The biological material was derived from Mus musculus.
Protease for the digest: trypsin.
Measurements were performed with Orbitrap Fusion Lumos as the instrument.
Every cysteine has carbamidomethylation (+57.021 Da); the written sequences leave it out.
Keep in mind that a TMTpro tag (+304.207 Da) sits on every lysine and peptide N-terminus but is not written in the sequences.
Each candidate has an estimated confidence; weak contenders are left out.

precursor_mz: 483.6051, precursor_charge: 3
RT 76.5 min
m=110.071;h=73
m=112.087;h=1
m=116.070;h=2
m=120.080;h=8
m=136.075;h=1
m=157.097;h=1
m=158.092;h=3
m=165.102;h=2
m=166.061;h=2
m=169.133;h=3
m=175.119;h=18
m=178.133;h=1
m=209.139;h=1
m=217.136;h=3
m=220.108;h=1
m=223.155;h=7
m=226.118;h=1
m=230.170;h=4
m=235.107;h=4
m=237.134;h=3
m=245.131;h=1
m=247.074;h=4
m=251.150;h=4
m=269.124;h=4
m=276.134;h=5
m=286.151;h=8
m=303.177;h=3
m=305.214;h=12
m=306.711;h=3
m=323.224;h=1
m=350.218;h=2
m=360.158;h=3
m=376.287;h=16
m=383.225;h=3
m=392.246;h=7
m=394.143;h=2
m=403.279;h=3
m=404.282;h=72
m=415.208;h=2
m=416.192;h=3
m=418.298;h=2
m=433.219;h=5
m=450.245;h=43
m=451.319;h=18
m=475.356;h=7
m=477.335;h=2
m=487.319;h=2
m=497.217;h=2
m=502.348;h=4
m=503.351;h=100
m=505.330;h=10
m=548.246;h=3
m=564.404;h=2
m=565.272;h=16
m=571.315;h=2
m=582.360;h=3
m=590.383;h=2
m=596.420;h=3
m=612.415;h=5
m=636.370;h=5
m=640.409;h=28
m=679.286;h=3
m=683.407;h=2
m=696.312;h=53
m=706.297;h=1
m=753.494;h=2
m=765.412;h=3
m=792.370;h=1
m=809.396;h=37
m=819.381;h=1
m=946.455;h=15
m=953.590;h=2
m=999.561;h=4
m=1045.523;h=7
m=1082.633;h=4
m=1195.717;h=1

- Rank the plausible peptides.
  VVHIMDFQR, near certain, 99%

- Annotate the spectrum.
  b2+ at 503.351 | imm. H at 110.071 | b1+ at 404.282 | y5+ at 696.312 | y3+ at 450.245 | y6+ at 809.396 | b3+ at 640.409 | y1+ at 175.119 | a1+ at 376.287 | y4+ at 565.272 | y7+ at 946.455 | intact tag at 305.214 | imm. F at 120.080 | y2-NH3+ at 286.151 | a2+ at 475.356 | y8+ at 1045.523 | int HI-CO at 223.155 | a3+ at 612.415 | int FQ at 276.134 | y3-NH3+ at 433.219 | int MD at 247.074 | b6+ at 999.561 | int HI at 251.150 | int IMD at 360.158 | y1-NH3+ at 158.092 | y4-NH3+ at 548.246 | int VH at 237.134 | int IM-CO at 217.136 | y5-NH3+ at 679.286 | y2+ at 303.177 | int MDF at 394.143 | b4+ at 753.494 | int HIMD at 497.217 | int VHI at 350.218 | y6-NH3+ at 792.370 | int VH-CO at 209.139 | int IM at 245.131 | imm. R-NH3 at 112.087

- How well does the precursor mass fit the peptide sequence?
  From the calculated m/z, 483.6050, an error of +0.3 ppm follows.